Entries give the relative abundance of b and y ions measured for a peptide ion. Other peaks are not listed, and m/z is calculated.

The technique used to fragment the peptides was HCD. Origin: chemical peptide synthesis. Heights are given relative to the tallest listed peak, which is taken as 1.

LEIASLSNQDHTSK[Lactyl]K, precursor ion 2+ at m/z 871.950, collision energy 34
• 147.113 ... 0.541 y1
• 243.134 ... 1.000 b2
• 347.229 ... 0.291 y2
• 356.218 ... 0.174 b3
• 514.287 ... 0.268 b5
• 658.826 ... 0.193 y11 2+
• 672.367 ... 0.265 y5
• 694.344 ... 0.243 y12 2+
• 828.446 ... 0.575 b8
• 1116.528 ... 0.512 y9
• 1316.644 ... 0.217 y11

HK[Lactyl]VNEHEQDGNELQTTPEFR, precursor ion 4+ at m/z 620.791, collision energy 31
• 175.119 ... 0.490 y1
• 273.137 ... 0.007 b6 3+
• 274.645 ... 0.171 y4 2+
• 276.150 ... 0.035 b4 2+
• 316.151 ... 0.066 b7 3+
• 322.187 ... 0.284 y2
• 338.182 ... 0.222 b2
• 340.672 ... 0.023 b5 2+
• 409.201 ... 0.148 b6 2+
• 437.251 ... 0.018 b3
• 451.230 ... 0.005 y3
• 454.201 ... 0.057 b11 3+
• 473.723 ... 0.060 b7 2+
• 537.752 ... 0.128 b8 2+
• 548.283 ... 0.547 y4
• 551.294 ... 0.055 b4
• 595.265 ... 0.371 b9 2+
• 623.776 ... 0.083 b10 2+
• 649.330 ... 0.146 y5
• 680.336 ... 0.032 b5
• 680.797 ... 0.315 b11 2+
• 745.319 ... 1.000 b12 2+
• 750.378 ... 0.289 y6
• 769.349 ... 0.529 b19 3+
• 801.861 ... 0.041 b13 2+
• 817.395 ... 0.085 b6
• 878.437 ... 0.122 y7
• 946.438 ... 0.024 b7
• 1015.464 ... 0.025 b17 2+
• 1153.520 ... 0.005 b19 2+
• 1360.588 ... 0.007 b11

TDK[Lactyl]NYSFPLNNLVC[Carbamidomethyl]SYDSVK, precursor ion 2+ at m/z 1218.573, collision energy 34
• 147.113 ... 0.690 y1
• 333.213 ... 0.497 y3
• 417.198 ... 1.000 b3
• 448.240 ... 0.463 y4
• 531.241 ... 0.312 b4
• 611.304 ... 0.382 y5
• 694.304 ... 0.371 b5
• 698.336 ... 0.381 y6